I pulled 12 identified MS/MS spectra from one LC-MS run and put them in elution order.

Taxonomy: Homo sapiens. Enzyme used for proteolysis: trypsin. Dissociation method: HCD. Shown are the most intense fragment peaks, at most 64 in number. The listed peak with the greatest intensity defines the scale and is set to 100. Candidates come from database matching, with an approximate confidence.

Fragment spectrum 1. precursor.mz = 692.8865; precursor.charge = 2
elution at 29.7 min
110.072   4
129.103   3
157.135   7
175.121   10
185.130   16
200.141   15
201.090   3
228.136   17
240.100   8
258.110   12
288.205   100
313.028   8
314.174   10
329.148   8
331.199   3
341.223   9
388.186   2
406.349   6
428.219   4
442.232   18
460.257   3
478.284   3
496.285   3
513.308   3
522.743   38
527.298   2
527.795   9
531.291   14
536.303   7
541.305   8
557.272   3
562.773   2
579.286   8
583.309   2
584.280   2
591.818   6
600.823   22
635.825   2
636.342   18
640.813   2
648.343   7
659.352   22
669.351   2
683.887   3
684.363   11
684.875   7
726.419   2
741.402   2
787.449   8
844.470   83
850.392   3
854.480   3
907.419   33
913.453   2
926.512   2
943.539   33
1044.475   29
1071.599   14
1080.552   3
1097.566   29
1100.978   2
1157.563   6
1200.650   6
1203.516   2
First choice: LAEQVGKQAGDLR (confidence 99%)
Organism: Homo sapiens
Assigned peaks:
110.072   4 = none
129.103   3 = none
157.135   7 = a2
175.121   10 = y1
185.130   16 = b2
200.141   15 = int QV-CO
201.090   3 = int AE
228.136   17 = int QV
240.100   8 = int EQ-H2O
258.110   12 = int EQ
288.205   100 = y2
313.028   8 = none
314.174   10 = b3
329.148   8 = int AEQ
331.199   3 = none
341.223   9 = none
388.186   2 = none
406.349   6 = none
428.219   4 = int AEQV
442.232   18 = b4
460.257   3 = y4
478.284   3 = none
496.285   3 = none
513.308   3 = a5
522.743   38 = none
527.298   2 = y10-H2O++
527.795   9 = y10-NH3++
531.291   14 = y5
536.303   7 = y10++
541.305   8 = b5
557.272   3 = none
562.773   2 = none
579.286   8 = none
583.309   2 = none
584.280   2 = none
591.818   6 = y11-H2O++
600.823   22 = y11++
635.825   2 = none
636.342   18 = y12++
640.813   2 = none
648.343   7 = none
659.352   22 = y6
669.351   2 = none
683.887   3 = precursor-H2O++
684.363   11 = none
684.875   7 = none
726.419   2 = b7
741.402   2 = none
787.449   8 = y7
844.470   83 = y8
850.392   3 = none
854.480   3 = b8
907.419   33 = none
913.453   2 = none
926.512   2 = y9-NH3
943.539   33 = y9
1044.475   29 = none
1071.599   14 = y10
1080.552   3 = none
1097.566   29 = b11
1100.978   2 = none
1157.563   6 = none
1200.650   6 = y11
1203.516   2 = none

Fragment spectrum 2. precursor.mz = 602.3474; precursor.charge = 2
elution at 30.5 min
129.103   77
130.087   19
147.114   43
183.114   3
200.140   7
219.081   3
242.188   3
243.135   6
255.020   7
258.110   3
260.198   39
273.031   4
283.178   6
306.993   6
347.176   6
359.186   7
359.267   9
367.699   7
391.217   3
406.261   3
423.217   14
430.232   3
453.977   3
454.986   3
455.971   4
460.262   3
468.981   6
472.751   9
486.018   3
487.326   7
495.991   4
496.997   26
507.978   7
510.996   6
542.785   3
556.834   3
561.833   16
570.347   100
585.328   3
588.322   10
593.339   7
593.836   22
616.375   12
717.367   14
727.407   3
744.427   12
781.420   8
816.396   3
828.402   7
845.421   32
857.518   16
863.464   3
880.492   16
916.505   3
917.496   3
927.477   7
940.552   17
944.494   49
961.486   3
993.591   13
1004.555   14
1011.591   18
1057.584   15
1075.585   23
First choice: KAM(ox)LQEQVLK (confidence 99%)
Organism: Homo sapiens
Assigned peaks:
129.103   77 = y1-H2O
130.087   19 = y1-NH3
147.114   43 = y1
183.114   3 = b2-NH3
200.140   7 = b2
219.081   3 = int AM(ox)
242.188   3 = y2-H2O
243.135   6 = none
255.020   7 = none
258.110   3 = int QE
260.198   39 = y2
273.031   4 = none
283.178   6 = b3-CH4SO
306.993   6 = none
347.176   6 = b3
359.186   7 = b6++
359.267   9 = y3
367.699   7 = none
391.217   3 = none
406.261   3 = none
423.217   14 = b7++
430.232   3 = none
453.977   3 = none
454.986   3 = none
455.971   4 = none
460.262   3 = b4
468.981   6 = none
472.751   9 = b8++
486.018   3 = none
487.326   7 = y4
495.991   4 = none
496.997   26 = none
507.978   7 = none
510.996   6 = none
542.785   3 = none
556.834   3 = none
561.833   16 = none
570.347   100 = precursor-CH4SO++
585.328   3 = none
588.322   10 = b5
593.339   7 = precursor-H2O++
593.836   22 = precursor-NH3++
616.375   12 = y5
717.367   14 = b6
727.407   3 = y6-NH3
744.427   12 = y6
781.420   8 = b7-CH4SO
816.396   3 = none
828.402   7 = b7-NH3
845.421   32 = b7
857.518   16 = y7
863.464   3 = none
880.492   16 = b8-CH4SO
916.505   3 = a8
917.496   3 = none
927.477   7 = b8-NH3
940.552   17 = y8-CH4SO
944.494   49 = b8
961.486   3 = none
993.591   13 = none
1004.555   14 = y8
1011.591   18 = y9-CH4SO
1057.584   15 = b9
1075.585   23 = y9

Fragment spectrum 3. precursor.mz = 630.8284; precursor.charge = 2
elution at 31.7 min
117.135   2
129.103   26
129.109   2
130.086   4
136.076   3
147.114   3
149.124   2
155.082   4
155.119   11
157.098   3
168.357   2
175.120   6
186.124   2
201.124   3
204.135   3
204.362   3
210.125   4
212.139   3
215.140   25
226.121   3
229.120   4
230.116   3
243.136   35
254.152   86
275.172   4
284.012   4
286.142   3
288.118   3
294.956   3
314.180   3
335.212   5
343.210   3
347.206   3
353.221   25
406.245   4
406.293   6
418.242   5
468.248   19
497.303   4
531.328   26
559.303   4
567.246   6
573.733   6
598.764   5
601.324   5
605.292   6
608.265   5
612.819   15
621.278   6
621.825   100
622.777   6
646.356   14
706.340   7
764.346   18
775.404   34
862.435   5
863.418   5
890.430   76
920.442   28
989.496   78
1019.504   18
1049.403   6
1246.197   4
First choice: (ac)-TKVDEDLAATR (confidence 99%)
Organism: Homo sapiens
Assigned peaks:
117.135   2 = none
129.103   26 = none
129.109   2 = none
130.086   4 = none
136.076   3 = none
147.114   3 = none
149.124   2 = none
155.082   4 = none
155.119   11 = none
157.098   3 = none
168.357   2 = none
175.120   6 = y1
186.124   2 = none
201.124   3 = int DL-CO
204.135   3 = none
204.362   3 = none
210.125   4 = none
212.139   3 = none
215.140   25 = none
226.121   3 = none
229.120   4 = int DL
230.116   3 = none
243.136   35 = none
254.152   86 = b2-H2O
275.172   4 = none
284.012   4 = none
286.142   3 = none
288.118   3 = none
294.956   3 = none
314.180   3 = none
335.212   5 = none
343.210   3 = none
347.206   3 = y3
353.221   25 = b3-H2O
406.245   4 = none
406.293   6 = none
418.242   5 = y4
468.248   19 = b4-H2O
497.303   4 = none
531.328   26 = y5
559.303   4 = y10++
567.246   6 = none
573.733   6 = none
598.764   5 = none
601.324   5 = none
605.292   6 = none
608.265   5 = none
612.819   15 = none
621.278   6 = none
621.825   100 = precursor-H2O++
622.777   6 = none
646.356   14 = y6
706.340   7 = none
764.346   18 = none
775.404   34 = y7
862.435   5 = none
863.418   5 = none
890.430   76 = y8
920.442   28 = none
989.496   78 = y9
1019.504   18 = none
1049.403   6 = none
1246.197   4 = none

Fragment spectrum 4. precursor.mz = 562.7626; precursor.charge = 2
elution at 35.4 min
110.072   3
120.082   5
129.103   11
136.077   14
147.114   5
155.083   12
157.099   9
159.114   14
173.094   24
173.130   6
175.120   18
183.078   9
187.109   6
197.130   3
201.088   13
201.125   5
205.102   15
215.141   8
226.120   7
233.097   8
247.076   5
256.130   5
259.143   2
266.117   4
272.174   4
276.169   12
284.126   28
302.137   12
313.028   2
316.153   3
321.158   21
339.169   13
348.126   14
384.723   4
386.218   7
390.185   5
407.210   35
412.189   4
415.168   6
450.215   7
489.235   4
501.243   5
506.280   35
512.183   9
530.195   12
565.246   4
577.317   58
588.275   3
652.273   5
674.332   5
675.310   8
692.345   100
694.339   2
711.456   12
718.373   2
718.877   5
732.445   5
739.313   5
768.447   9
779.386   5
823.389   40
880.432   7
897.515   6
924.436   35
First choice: EATMDAVMTR (confidence 99%)
Organism: Homo sapiens
Assigned peaks:
110.072   3 = none
120.082   5 = none
129.103   11 = none
136.077   14 = none
147.114   5 = none
155.083   12 = none
157.099   9 = none
159.114   14 = none
173.094   24 = a2
173.130   6 = none
175.120   18 = y1
183.078   9 = b2-H2O
187.109   6 = none
197.130   3 = none
201.088   13 = b2
201.125   5 = none
205.102   15 = int TM-CO
215.141   8 = none
226.120   7 = none
233.097   8 = int TM
247.076   5 = int MD
256.130   5 = none
259.143   2 = y2-NH3
266.117   4 = none
272.174   4 = none
276.169   12 = y2
284.126   28 = b3-H2O
302.137   12 = b3
313.028   2 = none
316.153   3 = none
321.158   21 = none
339.169   13 = none
348.126   14 = int TMD
384.723   4 = none
386.218   7 = none
390.185   5 = y3-NH3
407.210   35 = y3
412.189   4 = none
415.168   6 = b4-H2O
450.215   7 = none
489.235   4 = y9-H2O++
501.243   5 = none
506.280   35 = y4
512.183   9 = none
530.195   12 = b5-H2O
565.246   4 = none
577.317   58 = y5
588.275   3 = none
652.273   5 = none
674.332   5 = y6-H2O
675.310   8 = none
692.345   100 = y6
694.339   2 = none
711.456   12 = none
718.373   2 = none
718.877   5 = none
732.445   5 = none
739.313   5 = none
768.447   9 = none
779.386   5 = none
823.389   40 = y7
880.432   7 = none
897.515   6 = none
924.436   35 = y8

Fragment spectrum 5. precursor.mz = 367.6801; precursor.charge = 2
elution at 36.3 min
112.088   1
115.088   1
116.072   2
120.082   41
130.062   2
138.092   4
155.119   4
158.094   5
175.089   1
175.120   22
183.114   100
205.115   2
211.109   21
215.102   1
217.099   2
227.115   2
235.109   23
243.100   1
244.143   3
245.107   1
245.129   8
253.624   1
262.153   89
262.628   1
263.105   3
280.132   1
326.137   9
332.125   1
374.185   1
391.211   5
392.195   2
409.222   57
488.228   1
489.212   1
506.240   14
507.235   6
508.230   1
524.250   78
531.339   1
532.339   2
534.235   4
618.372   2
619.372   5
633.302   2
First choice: (pyro)-QVDFSR (confidence 95%)
Assigned peaks:
112.088   1 = imm(R-NH3)
115.088   1 = none
116.072   2 = none
120.082   41 = imm(F)
130.062   2 = none
138.092   4 = none
155.119   4 = none
158.094   5 = y1-NH3
175.089   1 = none
175.120   22 = y1
183.114   100 = a2
205.115   2 = none
211.109   21 = b2
215.102   1 = int VD
217.099   2 = int FS-H2O
227.115   2 = none
235.109   23 = int FS
243.100   1 = none
244.143   3 = y2-H2O
245.107   1 = none
245.129   8 = y2-NH3
253.624   1 = y4-H2O++
262.153   89 = y2
262.628   1 = y4++
263.105   3 = int DF
280.132   1 = none
326.137   9 = b3
332.125   1 = none
374.185   1 = none
391.211   5 = y3-H2O
392.195   2 = y3-NH3
409.222   57 = y3
488.228   1 = none
489.212   1 = none
506.240   14 = y4-H2O
507.235   6 = none
508.230   1 = none
524.250   78 = y4
531.339   1 = none
532.339   2 = none
534.235   4 = none
618.372   2 = none
619.372   5 = none
633.302   2 = none

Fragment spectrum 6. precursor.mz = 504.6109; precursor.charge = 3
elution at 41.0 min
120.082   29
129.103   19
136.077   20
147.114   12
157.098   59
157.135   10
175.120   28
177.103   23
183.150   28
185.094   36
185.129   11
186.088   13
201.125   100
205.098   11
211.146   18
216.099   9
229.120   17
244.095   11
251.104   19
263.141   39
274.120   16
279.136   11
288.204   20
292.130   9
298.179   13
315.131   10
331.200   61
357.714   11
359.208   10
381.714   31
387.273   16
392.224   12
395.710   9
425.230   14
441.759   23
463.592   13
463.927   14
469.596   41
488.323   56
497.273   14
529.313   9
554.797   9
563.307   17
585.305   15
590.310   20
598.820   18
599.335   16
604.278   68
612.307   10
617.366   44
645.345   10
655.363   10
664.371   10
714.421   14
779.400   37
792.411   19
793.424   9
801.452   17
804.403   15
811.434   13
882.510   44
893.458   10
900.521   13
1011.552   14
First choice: SPLANEVSPETVLR (confidence 99%)
Organism: Homo sapiens
Assigned peaks:
120.082   29 = none
129.103   19 = none
136.077   20 = none
147.114   12 = none
157.098   59 = a2
157.135   10 = none
175.120   28 = y1
177.103   23 = none
183.150   28 = none
185.094   36 = b2
185.129   11 = none
186.088   13 = none
201.125   100 = none
205.098   11 = none
211.146   18 = none
216.099   9 = none
229.120   17 = none
244.095   11 = none
251.104   19 = none
263.141   39 = none
274.120   16 = none
279.136   11 = none
288.204   20 = y2
292.130   9 = none
298.179   13 = b3
315.131   10 = int ANE
331.200   61 = none
357.714   11 = y6++
359.208   10 = none
381.714   31 = none
387.273   16 = y3
392.224   12 = y7-H2O++
395.710   9 = none
425.230   14 = none
441.759   23 = y8-H2O++
463.592   13 = none
463.927   14 = none
469.596   41 = none
488.323   56 = y4
497.273   14 = none
529.313   9 = none
554.797   9 = none
563.307   17 = y10-H2O++
585.305   15 = none
590.310   20 = none
598.820   18 = y11-H2O++
599.335   16 = none
604.278   68 = none
612.307   10 = b6
617.366   44 = y5
645.345   10 = none
655.363   10 = y12-H2O++
664.371   10 = y12++
714.421   14 = y6
779.400   37 = none
792.411   19 = none
793.424   9 = none
801.452   17 = y7
804.403   15 = none
811.434   13 = none
882.510   44 = y8-H2O
893.458   10 = none
900.521   13 = y8
1011.552   14 = y9-H2O

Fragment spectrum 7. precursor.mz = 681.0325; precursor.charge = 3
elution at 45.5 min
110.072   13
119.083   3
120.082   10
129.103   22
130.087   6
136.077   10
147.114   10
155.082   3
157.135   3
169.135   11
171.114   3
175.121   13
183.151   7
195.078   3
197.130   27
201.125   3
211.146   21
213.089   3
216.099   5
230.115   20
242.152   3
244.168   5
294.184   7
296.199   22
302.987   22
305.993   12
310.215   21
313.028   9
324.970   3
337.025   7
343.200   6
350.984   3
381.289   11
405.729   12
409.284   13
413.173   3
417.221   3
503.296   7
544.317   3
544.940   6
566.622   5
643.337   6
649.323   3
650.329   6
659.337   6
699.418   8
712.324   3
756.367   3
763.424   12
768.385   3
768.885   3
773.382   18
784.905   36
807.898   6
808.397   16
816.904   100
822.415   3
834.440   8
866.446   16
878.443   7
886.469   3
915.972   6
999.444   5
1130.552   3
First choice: LPVVPGEEENTILM(ox)AKER (confidence 90%)
Organism: Homo sapiens
Assigned peaks:
110.072   13 = none
119.083   3 = none
120.082   10 = none
129.103   22 = none
130.087   6 = none
136.077   10 = none
147.114   10 = none
155.082   3 = none
157.135   3 = none
169.135   11 = none
171.114   3 = none
175.121   13 = y1
183.151   7 = a2
195.078   3 = none
197.130   27 = none
201.125   3 = none
211.146   21 = b2
213.089   3 = none
216.099   5 = none
230.115   20 = none
242.152   3 = none
244.168   5 = none
294.184   7 = none
296.199   22 = int PVV
302.987   22 = none
305.993   12 = none
310.215   21 = b3
313.028   9 = none
324.970   3 = none
337.025   7 = none
343.200   6 = none
350.984   3 = none
381.289   11 = a4
405.729   12 = none
409.284   13 = b4
413.173   3 = int PGEE
417.221   3 = none
503.296   7 = y4
544.317   3 = none
544.940   6 = none
566.622   5 = none
643.337   6 = y17+++
649.323   3 = none
650.329   6 = y5
659.337   6 = none
699.418   8 = y6-CH4SO
712.324   3 = none
756.367   3 = none
763.424   12 = y6
768.385   3 = y13++
768.885   3 = y13++ isotope
773.382   18 = none
784.905   36 = y14-CH4SO++
807.898   6 = y14-H2O++
808.397   16 = y14-NH3++
816.904   100 = y14++
822.415   3 = none
834.440   8 = y15-CH4SO++
866.446   16 = y15++
878.443   7 = none
886.469   3 = none
915.972   6 = y16++
999.444   5 = none
1130.552   3 = none

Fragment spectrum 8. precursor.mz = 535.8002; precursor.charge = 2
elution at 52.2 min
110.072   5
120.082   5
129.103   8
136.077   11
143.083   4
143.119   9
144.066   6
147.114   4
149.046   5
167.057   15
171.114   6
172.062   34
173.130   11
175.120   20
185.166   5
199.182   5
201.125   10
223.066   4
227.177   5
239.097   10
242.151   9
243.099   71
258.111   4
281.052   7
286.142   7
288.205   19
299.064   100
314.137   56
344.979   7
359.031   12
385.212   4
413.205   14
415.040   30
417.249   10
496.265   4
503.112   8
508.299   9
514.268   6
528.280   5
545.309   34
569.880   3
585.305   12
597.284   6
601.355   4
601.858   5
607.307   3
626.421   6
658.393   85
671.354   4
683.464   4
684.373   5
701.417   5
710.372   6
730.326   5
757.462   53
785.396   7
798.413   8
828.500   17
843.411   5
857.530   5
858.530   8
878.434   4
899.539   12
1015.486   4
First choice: (ac)-EAAVLQEIR (confidence 99%)
Organism: Homo sapiens
Assigned peaks:
110.072   5 = none
120.082   5 = none
129.103   8 = none
136.077   11 = none
143.083   4 = int AA
143.119   9 = int AV-CO
144.066   6 = a1
147.114   4 = none
149.046   5 = none
167.057   15 = none
171.114   6 = int AV
172.062   34 = b1
173.130   11 = none
175.120   20 = y1
185.166   5 = none
199.182   5 = none
201.125   10 = none
223.066   4 = none
227.177   5 = none
239.097   10 = none
242.151   9 = int LQ
243.099   71 = b2
258.111   4 = int QE
281.052   7 = none
286.142   7 = a3
288.205   19 = y2
299.064   100 = none
314.137   56 = b3
344.979   7 = none
359.031   12 = none
385.212   4 = a4
413.205   14 = b4
415.040   30 = none
417.249   10 = y3
496.265   4 = none
503.112   8 = none
508.299   9 = none
514.268   6 = none
528.280   5 = y4-NH3
545.309   34 = y4
569.880   3 = none
585.305   12 = none
597.284   6 = none
601.355   4 = none
601.858   5 = none
607.307   3 = none
626.421   6 = none
658.393   85 = y5
671.354   4 = none
683.464   4 = none
684.373   5 = none
701.417   5 = none
710.372   6 = none
730.326   5 = none
757.462   53 = y6
785.396   7 = none
798.413   8 = none
828.500   17 = y7
843.411   5 = none
857.530   5 = none
858.530   8 = none
878.434   4 = none
899.539   12 = y8
1015.486   4 = none

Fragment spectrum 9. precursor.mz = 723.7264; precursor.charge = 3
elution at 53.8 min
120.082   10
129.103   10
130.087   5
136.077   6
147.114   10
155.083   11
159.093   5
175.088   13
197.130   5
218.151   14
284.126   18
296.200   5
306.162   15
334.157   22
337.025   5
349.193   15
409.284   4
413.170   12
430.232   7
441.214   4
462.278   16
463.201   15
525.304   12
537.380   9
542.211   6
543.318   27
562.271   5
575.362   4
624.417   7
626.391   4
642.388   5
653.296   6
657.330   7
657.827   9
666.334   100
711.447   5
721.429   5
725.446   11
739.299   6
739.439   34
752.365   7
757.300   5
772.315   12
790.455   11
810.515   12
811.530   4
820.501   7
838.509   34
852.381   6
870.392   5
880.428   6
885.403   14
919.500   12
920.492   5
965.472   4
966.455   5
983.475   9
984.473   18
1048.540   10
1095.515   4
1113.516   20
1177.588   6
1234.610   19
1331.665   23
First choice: (ac)-ATSKLPVVPGEEENTILMAK (confidence 99%)
Organism: Homo sapiens
Assigned peaks:
120.082   10 = none
129.103   10 = y1-H2O
130.087   5 = y1-NH3
136.077   6 = none
147.114   10 = y1
155.083   11 = int PG
159.093   5 = none
175.088   13 = none
197.130   5 = int PV
218.151   14 = y2
284.126   18 = b3-H2O
296.200   5 = int PVV
306.162   15 = none
334.157   22 = none
337.025   5 = none
349.193   15 = y3
409.284   4 = int LPVV
413.170   12 = int PGEE
430.232   7 = b4
441.214   4 = none
462.278   16 = y4
463.201   15 = none
525.304   12 = b5-H2O
537.380   9 = none
542.211   6 = int PGEEE
543.318   27 = b5
562.271   5 = none
575.362   4 = y5
624.417   7 = none
626.391   4 = none
642.388   5 = none
653.296   6 = none
657.330   7 = y12-H2O++
657.827   9 = y12-NH3++
666.334   100 = y12++
711.447   5 = a7
721.429   5 = b7-H2O
725.446   11 = none
739.299   6 = none
739.439   34 = b7
752.365   7 = none
757.300   5 = none
772.315   12 = none
790.455   11 = y7
810.515   12 = a8
811.530   4 = none
820.501   7 = b8-H2O
838.509   34 = b8
852.381   6 = none
870.392   5 = none
880.428   6 = none
885.403   14 = none
919.500   12 = y8
920.492   5 = none
965.472   4 = none
966.455   5 = none
983.475   9 = none
984.473   18 = none
1048.540   10 = y9
1095.515   4 = none
1113.516   20 = none
1177.588   6 = y10
1234.610   19 = y11
1331.665   23 = y12

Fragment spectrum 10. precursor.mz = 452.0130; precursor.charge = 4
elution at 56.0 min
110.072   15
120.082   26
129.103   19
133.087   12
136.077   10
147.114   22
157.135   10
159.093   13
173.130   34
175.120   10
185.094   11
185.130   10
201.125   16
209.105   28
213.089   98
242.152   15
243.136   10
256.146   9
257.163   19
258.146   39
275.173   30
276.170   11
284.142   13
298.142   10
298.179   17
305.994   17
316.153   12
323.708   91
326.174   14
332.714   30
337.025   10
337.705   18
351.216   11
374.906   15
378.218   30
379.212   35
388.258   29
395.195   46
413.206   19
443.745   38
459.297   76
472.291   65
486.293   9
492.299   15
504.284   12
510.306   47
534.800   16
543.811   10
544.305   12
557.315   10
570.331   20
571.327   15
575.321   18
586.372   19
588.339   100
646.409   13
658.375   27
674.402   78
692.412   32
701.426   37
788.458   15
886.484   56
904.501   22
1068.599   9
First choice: HAGLLSLPDISLEALQK (confidence 99%)
Organism: Homo sapiens
Assigned peaks:
110.072   15 = imm(H)
120.082   26 = none
129.103   19 = y1-H2O
133.087   12 = none
136.077   10 = none
147.114   22 = y1
157.135   10 = int AL-CO
159.093   13 = none
173.130   34 = int LS-CO
175.120   10 = none
185.094   11 = int PD-CO
185.130   10 = int AL
201.125   16 = int LS
209.105   28 = b2
213.089   98 = int PD
242.152   15 = int LQ
243.136   10 = int LE
256.146   9 = none
257.163   19 = y2-H2O
258.146   39 = y2-NH3
275.173   30 = y2
276.170   11 = none
284.142   13 = none
298.142   10 = int DIS-H2O
298.179   17 = int SLP
305.994   17 = none
316.153   12 = int DIS
323.708   91 = none
326.174   14 = int LPD
332.714   30 = none
337.025   10 = none
337.705   18 = b7-H2O++
351.216   11 = y6++
374.906   15 = none
378.218   30 = none
379.212   35 = b4
388.258   29 = y3
395.195   46 = none
413.206   19 = int SLPD
443.745   38 = b9-H2O++
459.297   76 = y4
472.291   65 = none
486.293   9 = none
492.299   15 = b5
504.284   12 = none
510.306   47 = none
534.800   16 = none
543.811   10 = b11-H2O++
544.305   12 = none
557.315   10 = y10++
570.331   20 = y5-H2O
571.327   15 = none
575.321   18 = none
586.372   19 = none
588.339   100 = y5
646.409   13 = none
658.375   27 = none
674.402   78 = b7-H2O
692.412   32 = b7
701.426   37 = y6
788.458   15 = y7
886.484   56 = b9-H2O
904.501   22 = b9
1068.599   9 = none

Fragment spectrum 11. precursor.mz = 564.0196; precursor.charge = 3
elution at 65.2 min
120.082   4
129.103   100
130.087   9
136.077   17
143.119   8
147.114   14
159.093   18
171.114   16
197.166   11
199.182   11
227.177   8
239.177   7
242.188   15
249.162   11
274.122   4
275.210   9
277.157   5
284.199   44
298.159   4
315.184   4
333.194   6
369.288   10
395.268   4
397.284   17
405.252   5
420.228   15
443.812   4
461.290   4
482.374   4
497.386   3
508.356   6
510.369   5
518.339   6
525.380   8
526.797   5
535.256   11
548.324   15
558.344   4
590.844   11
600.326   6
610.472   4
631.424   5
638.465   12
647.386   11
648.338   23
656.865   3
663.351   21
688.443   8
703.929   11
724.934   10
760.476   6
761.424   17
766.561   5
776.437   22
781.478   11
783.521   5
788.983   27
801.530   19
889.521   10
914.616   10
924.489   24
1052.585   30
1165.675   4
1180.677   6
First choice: LGLLLKYILDSWKK (confidence 99%)
Organism: Homo sapiens
Assigned peaks:
120.082   4 = none
129.103   100 = y1-H2O
130.087   9 = y1-NH3
136.077   17 = imm(Y)
143.119   8 = a2
147.114   14 = y1
159.093   18 = imm(W)
171.114   16 = b2
197.166   11 = none
199.182   11 = int LL-CO
227.177   8 = int LL
239.177   7 = none
242.188   15 = int LK
249.162   11 = int YI-CO
274.122   4 = int SW
275.210   9 = y2
277.157   5 = int YI
284.199   44 = b3
298.159   4 = none
315.184   4 = int WK
333.194   6 = none
369.288   10 = a4
395.268   4 = none
397.284   17 = b4
405.252   5 = int LKY
420.228   15 = none
443.812   4 = none
461.290   4 = y3
482.374   4 = a5
497.386   3 = none
508.356   6 = none
510.369   5 = b5
518.339   6 = int LLKY
525.380   8 = none
526.797   5 = y8++
535.256   11 = none
548.324   15 = y4
558.344   4 = precursor-NH3+++
590.844   11 = y9++
600.326   6 = none
610.472   4 = a6
631.424   5 = none
638.465   12 = b6
647.386   11 = y10++
648.338   23 = none
656.865   3 = none
663.351   21 = y5
688.443   8 = none
703.929   11 = y11++
724.934   10 = none
760.476   6 = y12++
761.424   17 = none
766.561   5 = none
776.437   22 = y6
781.478   11 = none
783.521   5 = b7-H2O
788.983   27 = y13++
801.530   19 = b7
889.521   10 = y7
914.616   10 = b8
924.489   24 = none
1052.585   30 = y8
1165.675   4 = none
1180.677   6 = y9

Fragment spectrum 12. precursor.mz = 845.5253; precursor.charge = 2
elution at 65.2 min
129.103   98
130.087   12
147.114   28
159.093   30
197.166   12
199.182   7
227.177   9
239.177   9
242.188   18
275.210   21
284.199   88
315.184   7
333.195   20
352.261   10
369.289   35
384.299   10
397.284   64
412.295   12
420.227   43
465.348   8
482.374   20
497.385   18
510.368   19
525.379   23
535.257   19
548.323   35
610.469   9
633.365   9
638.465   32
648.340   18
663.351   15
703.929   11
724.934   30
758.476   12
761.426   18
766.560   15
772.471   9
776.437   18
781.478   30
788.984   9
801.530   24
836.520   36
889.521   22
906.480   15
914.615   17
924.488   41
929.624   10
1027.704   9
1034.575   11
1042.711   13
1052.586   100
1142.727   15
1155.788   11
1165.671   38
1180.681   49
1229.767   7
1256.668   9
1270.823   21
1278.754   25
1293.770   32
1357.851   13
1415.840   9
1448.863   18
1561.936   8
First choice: KLGLLLKYILDSWK (confidence 99%)
Organism: Homo sapiens
Assigned peaks:
129.103   98 = y1-H2O
130.087   12 = y1-NH3
147.114   28 = y1
159.093   30 = imm(W)
197.166   12 = none
199.182   7 = int LL-CO
227.177   9 = int LL
239.177   9 = none
242.188   18 = b2
275.210   21 = none
284.199   88 = int LGL
315.184   7 = y2-H2O
333.195   20 = y2
352.261   10 = none
369.289   35 = none
384.299   10 = a4
397.284   64 = int LGLL
412.295   12 = b4
420.227   43 = y3
465.348   8 = none
482.374   20 = none
497.385   18 = a5
510.368   19 = none
525.379   23 = b5
535.257   19 = y4
548.323   35 = none
610.469   9 = a6
633.365   9 = none
638.465   32 = b6
648.340   18 = y5
663.351   15 = none
703.929   11 = none
724.934   30 = y12++
758.476   12 = none
761.426   18 = y6
766.560   15 = b7
772.471   9 = b13++
776.437   18 = none
781.478   30 = y13++
788.984   9 = none
801.530   24 = none
836.520   36 = precursor-H2O++
889.521   22 = none
906.480   15 = y7-H2O
914.615   17 = none
924.488   41 = y7
929.624   10 = b8
1027.704   9 = none
1034.575   11 = y8-H2O
1042.711   13 = b9
1052.586   100 = y8
1142.727   15 = none
1155.788   11 = b10
1165.671   38 = y9
1180.681   49 = none
1229.767   7 = none
1256.668   9 = none
1270.823   21 = b11
1278.754   25 = y10
1293.770   32 = none
1357.851   13 = b12
1415.840   9 = none
1448.863   18 = y12
1561.936   8 = y13